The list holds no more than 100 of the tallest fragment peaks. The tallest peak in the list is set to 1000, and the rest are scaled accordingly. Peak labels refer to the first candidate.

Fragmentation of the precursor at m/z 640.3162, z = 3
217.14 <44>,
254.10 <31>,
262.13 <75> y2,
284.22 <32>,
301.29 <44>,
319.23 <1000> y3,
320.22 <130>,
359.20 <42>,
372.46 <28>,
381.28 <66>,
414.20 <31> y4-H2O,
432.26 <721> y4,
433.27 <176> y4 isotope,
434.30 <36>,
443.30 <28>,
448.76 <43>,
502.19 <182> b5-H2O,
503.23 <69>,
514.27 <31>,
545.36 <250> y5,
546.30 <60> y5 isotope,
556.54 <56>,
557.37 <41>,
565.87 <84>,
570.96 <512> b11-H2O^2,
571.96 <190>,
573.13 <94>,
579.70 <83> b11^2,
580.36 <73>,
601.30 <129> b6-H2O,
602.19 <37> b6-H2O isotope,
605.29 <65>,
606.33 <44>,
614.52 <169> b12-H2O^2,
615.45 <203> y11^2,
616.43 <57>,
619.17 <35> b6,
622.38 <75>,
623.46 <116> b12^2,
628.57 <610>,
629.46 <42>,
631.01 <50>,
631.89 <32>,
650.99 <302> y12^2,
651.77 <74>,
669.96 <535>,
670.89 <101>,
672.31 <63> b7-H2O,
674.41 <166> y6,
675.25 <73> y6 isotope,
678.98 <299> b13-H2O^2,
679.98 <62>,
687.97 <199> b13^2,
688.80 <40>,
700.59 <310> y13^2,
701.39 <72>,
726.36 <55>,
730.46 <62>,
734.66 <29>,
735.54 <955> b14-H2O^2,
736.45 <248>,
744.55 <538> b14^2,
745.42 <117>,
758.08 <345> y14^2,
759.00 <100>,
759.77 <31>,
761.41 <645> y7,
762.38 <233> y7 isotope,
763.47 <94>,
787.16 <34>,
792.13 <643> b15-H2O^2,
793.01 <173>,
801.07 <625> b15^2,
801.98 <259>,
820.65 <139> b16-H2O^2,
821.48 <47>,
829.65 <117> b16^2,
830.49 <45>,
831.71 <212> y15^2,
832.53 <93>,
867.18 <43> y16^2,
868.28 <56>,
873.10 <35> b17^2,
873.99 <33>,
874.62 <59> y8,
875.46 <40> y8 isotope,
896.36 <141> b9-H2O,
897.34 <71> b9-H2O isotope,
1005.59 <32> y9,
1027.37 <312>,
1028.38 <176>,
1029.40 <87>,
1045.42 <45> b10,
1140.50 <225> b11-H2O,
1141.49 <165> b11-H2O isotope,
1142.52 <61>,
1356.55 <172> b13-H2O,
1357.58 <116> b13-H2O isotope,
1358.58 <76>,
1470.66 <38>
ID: EGAFDVASHMLSELLGSR
Estimated confidence: 99%
Mods: none
Chemical formula: C82H131N23O28S
Intensity explained: 67%
Species: Ceratopteris richardii

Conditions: This one is from Ceratopteris richardii. Experimental condition: run type: fraction series; material: frond extract; extract: native extract, size exclusion chromatography. Enzymatic digestion was performed using trypsin. The instrument used was Orbitrap Fusion. Low-resolution MS/MS; allow 0.5 m/z on fragment masses.